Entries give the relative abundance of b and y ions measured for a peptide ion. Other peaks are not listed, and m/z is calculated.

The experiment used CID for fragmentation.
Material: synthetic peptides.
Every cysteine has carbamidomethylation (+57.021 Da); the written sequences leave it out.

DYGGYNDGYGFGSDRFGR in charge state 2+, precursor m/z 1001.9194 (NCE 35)
379.209: 4 "y3+"
535.310: 8 "y4+"
609.786: 53 "y11++"
667.300: 1 "y12++"
670.247: 3 "b6+"
785.274: 4 "b7+"
834.363: 2 "y15++"
862.874: 4 "y16++"
941.459: 1 "y8+"
944.406: 100 "y17++"
1062.380: 3 "b10+"
1218.565: 13 "y11+"
1468.529: 1 "b14+"

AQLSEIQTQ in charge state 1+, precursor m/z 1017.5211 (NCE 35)
313.187: 5 "b3+"
376.183: 10 "y3+"
400.219: 2 "b4+"
489.267: 15 "y4+"
529.262: 17 "b5+"
618.309: 4 "y5+"
642.346: 65 "b6+"
705.341: 10 "y6+"
770.404: 68 "b7+"
818.425: 26 "y7+"
871.452: 100 "b8+"
946.484: 2 "y8+"